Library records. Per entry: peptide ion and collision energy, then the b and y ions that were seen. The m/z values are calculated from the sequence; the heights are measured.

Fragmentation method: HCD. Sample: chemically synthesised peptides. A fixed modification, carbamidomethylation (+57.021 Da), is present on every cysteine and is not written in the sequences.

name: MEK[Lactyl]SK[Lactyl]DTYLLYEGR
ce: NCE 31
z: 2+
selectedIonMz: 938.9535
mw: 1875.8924
mz: [175.119, 232.140, 261.090, 361.183, 457.243, 461.206, 524.246, 548.238, 637.330, 748.355, 863.382, 873.433, 913.478, 964.429, 1014.525, 1127.493, 1129.552, 1329.668, 1416.701, 1745.859]
I: [59, 100, 31, 63, 72, 75, 68, 11, 97, 8, 11, 10, 48, 8, 49, 6, 96, 37, 73, 3]
assignment: ["y1", "y2", "b2", "y3", "y7²⁺", "b3", "y4", "b4", "y5", "b5", "b6", "y13²⁺", "y7", "b7", "y8", "b8", "y9", "y10", "y11", "y13"]

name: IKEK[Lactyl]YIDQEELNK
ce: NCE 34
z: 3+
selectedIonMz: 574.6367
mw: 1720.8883
mz: [147.113, 242.186, 261.156, 286.176, 367.708, 371.229, 374.240, 481.763, 503.282, 571.345, 632.325, 734.408, 760.384, 847.492, 875.411, 962.519, 988.495, 1151.558]
I: [31, 11, 48, 7, 4, 7, 39, 3, 38, 48, 49, 100, 26, 19, 81, 14, 12, 3]
assignment: ["y1", "b2", "y2", "b4²⁺", "b5²⁺", "b3", "y3", "b7²⁺", "y4", "b4", "y5", "b5", "y6", "b6", "y7", "b7", "y8", "y9"]

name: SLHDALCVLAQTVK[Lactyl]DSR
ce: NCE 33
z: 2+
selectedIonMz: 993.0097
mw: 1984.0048
mz: [175.119, 201.123, 262.151, 338.182, 453.209, 524.246, 577.294, 637.330, 777.410, 905.469, 976.506, 1089.590, 1188.658]
I: [96, 25, 100, 40, 57, 88, 25, 45, 29, 34, 73, 90, 37]
assignment: ["y1", "b2", "y2", "b3", "b4", "b5", "y4", "b6", "y6", "y7", "y8", "y9", "y10"]

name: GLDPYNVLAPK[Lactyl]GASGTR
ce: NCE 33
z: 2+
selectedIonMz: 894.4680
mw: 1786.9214
mz: [171.113, 175.119, 276.167, 286.140, 333.188, 383.193, 420.220, 423.227, 491.257, 546.256, 548.279, 660.299, 703.375, 748.395, 759.367, 845.448, 916.485, 943.488, 1029.569, 1128.637, 1242.680, 1405.743, 1502.796]
I: [6, 19, 4, 7, 1, 4, 4, 3, 2, 3, 6, 3, 7, 4, 6, 100, 60, 3, 82, 24, 25, 6, 5]
assignment: ["b2", "y1", "y2", "b3", "y3", "b4", "y4", "y8²⁺", "y5", "b5", "y6", "b6", "y13²⁺", "y7", "b7", "y8", "y9", "b9", "y10", "y11", "y12", "y13", "y14"]

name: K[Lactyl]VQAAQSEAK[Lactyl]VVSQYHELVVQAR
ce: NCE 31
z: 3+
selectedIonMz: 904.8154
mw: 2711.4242
mz: [175.119, 246.156, 300.192, 374.215, 393.211, 428.250, 473.283, 499.287, 557.804, 570.325, 572.352, 593.309, 665.349, 685.436, 698.383, 714.883, 764.418, 785.415, 814.478, 864.476, 899.994, 914.458, 951.537, 964.515, 1008.031, 1072.061, 1107.579, 1114.600, 1143.098, 1185.611, 1207.127, 1242.659, 1256.661, 1284.679, 1329.691, 1428.759, 1527.828, 1727.944, 1798.981]
I: [58, 23, 100, 33, 2, 98, 49, 65, 13, 40, 24, 5, 20, 48, 11, 14, 27, 3, 49, 13, 25, 2, 27, 9, 88, 48, 54, 39, 38, 2, 48, 20, 5, 3, 76, 57, 31, 8, 1]
assignment: ["y1", "y2", "b2", "y3", "b7²⁺", "b3", "y4", "b4", "y9²⁺", "b5", "y5", "b10²⁺", "y11²⁺", "y6", "b6", "y12²⁺", "y13²⁺", "b7", "y7", "y14²⁺", "y15²⁺", "b8", "y8", "y16²⁺", "y17²⁺", "y18²⁺", "y19²⁺", "y9", "y20²⁺", "b10", "y21²⁺", "y10", "y22²⁺", "b11", "y11", "y12", "y13", "y14", "y15"]

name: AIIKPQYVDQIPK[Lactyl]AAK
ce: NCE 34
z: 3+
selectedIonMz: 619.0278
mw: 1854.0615
mz: [147.113, 185.128, 218.150, 289.187, 293.682, 298.213, 326.213, 407.745, 426.307, 457.279, 489.303, 514.792, 586.356, 651.419, 699.440, 715.388, 779.435, 814.482, 827.499, 835.977, 913.551, 942.525, 1028.578, 1041.594, 1156.636, 1204.657, 1429.769]
I: [9, 19, 5, 8, 9, 4, 1, 2, 2, 1, 6, 1, 100, 16, 10, 9, 3, 21, 6, 3, 6, 20, 6, 6, 8, 5, 3]
assignment: ["y1", "b2", "y2", "y3", "y5²⁺", "b3", "b6²⁺", "b7²⁺", "b4", "b8²⁺", "y4", "b9²⁺", "y5", "b6", "y6", "y12²⁺", "y13²⁺", "b7", "y7", "y14²⁺", "b8", "y8", "b9", "y9", "b10", "y10", "y12"]

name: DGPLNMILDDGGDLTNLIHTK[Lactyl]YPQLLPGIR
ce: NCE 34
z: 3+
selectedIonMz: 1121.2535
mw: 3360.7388
mz: [173.056, 175.119, 270.108, 345.224, 383.193, 442.277, 497.235, 555.361, 628.276, 668.445, 747.925, 854.444, 893.557, 918.031, 1025.096, 1056.620, 1139.631, 1197.145, 1254.658, 1256.736, 1311.200, 1357.784, 1367.742, 1433.263, 1494.843, 1607.927, 1835.054]
I: [4, 38, 47, 5, 12, 81, 13, 17, 28, 7, 18, 6, 99, 6, 14, 55, 19, 17, 14, 35, 23, 72, 17, 9, 100, 30, 7]
assignment: ["b2", "y1", "b3", "y3", "b4", "y4", "b5", "y5", "b6", "y6", "y12²⁺", "b8", "y8", "y15²⁺", "y17²⁺", "y9", "y20²⁺", "y21²⁺", "y22²⁺", "y10", "y23²⁺", "y11", "y24²⁺", "y25²⁺", "y12", "y13", "y15"]

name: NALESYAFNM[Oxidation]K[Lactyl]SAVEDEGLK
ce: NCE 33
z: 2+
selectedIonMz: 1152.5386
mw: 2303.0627
mz: [147.113, 186.087, 260.197, 299.171, 317.218, 428.214, 446.261, 515.246, 561.288, 678.309, 690.330, 749.346, 789.399, 860.436, 947.468, 1147.584, 1294.620, 1408.662, 1555.731, 1626.768, 1789.831, 1876.863]
I: [28, 76, 6, 100, 40, 34, 53, 10, 56, 6, 75, 10, 59, 61, 94, 53, 20, 45, 32, 28, 6, 10]
assignment: ["y1", "b2", "y2", "b3", "y3", "b4", "y4", "b5", "y5", "b6", "y6", "b7", "y7", "y8", "y9", "y10", "y11", "y12", "y13", "y14", "y15", "y16"]

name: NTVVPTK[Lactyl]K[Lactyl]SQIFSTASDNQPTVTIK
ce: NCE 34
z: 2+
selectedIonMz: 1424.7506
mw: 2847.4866
mz: [147.113, 216.098, 315.166, 361.245, 414.235, 658.413, 786.472, 900.515, 1015.542, 1102.574, 1173.611, 1274.659, 1361.691, 1508.759]
I: [12, 73, 100, 27, 30, 84, 11, 30, 14, 24, 18, 15, 31, 35]
assignment: ["y1", "b2", "b3", "y3", "b4", "y6", "y7", "y8", "y9", "y10", "y11", "y12", "y13", "y14"]

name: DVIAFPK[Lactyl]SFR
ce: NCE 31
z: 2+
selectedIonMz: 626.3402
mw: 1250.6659
mz: [175.119, 215.103, 322.187, 328.187, 353.698, 399.224, 409.219, 427.232, 462.751, 519.293, 546.292, 609.336, 706.388, 843.461, 853.457, 924.494, 1037.578]
I: [8, 65, 3, 47, 25, 25, 6, 19, 1, 1, 1, 4, 100, 1, 49, 56, 8]
assignment: ["y1", "b2", "y2", "b3", "y5²⁺", "b4", "y3", "y6²⁺", "y7²⁺", "y8²⁺", "b5", "y4", "y5", "b7", "y6", "y7", "y8"]

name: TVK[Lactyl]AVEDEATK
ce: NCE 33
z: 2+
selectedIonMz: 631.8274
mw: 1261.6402
mz: [147.113, 201.123, 248.160, 319.198, 401.239, 448.240, 472.277, 531.769, 563.267, 571.345, 581.304, 692.310, 791.378, 862.415, 1062.531, 1161.600]
I: [11, 23, 11, 12, 24, 17, 7, 27, 17, 1, 2, 37, 62, 100, 93, 1]
assignment: ["y1", "b2", "y2", "y3", "b3", "y4", "b4", "y9²⁺", "y5", "b5", "y10²⁺", "y6", "y7", "y8", "y9", "y10"]

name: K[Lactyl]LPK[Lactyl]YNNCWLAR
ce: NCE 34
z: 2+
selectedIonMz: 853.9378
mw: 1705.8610
mz: [175.119, 246.156, 314.207, 359.240, 411.260, 545.319, 611.376, 674.821]
I: [100, 33, 41, 15, 19, 21, 7, 5]
assignment: ["y1", "y2", "b2", "y3", "b3", "y4", "b4", "b9²⁺"]

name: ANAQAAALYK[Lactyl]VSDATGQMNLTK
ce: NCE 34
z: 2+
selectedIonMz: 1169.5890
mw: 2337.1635
mz: [147.113, 186.087, 248.160, 257.124, 385.183, 456.220, 475.287, 527.257, 598.294, 606.328, 734.387, 791.408, 892.456, 963.493, 1165.552, 1264.620, 1464.736, 1627.800]
I: [26, 53, 27, 67, 46, 37, 31, 30, 24, 64, 24, 94, 48, 62, 100, 50, 63, 46]
assignment: ["y1", "b2", "y2", "b3", "b4", "b5", "y4", "b6", "b7", "y5", "y6", "y7", "y8", "y9", "y11", "y12", "y13", "y14"]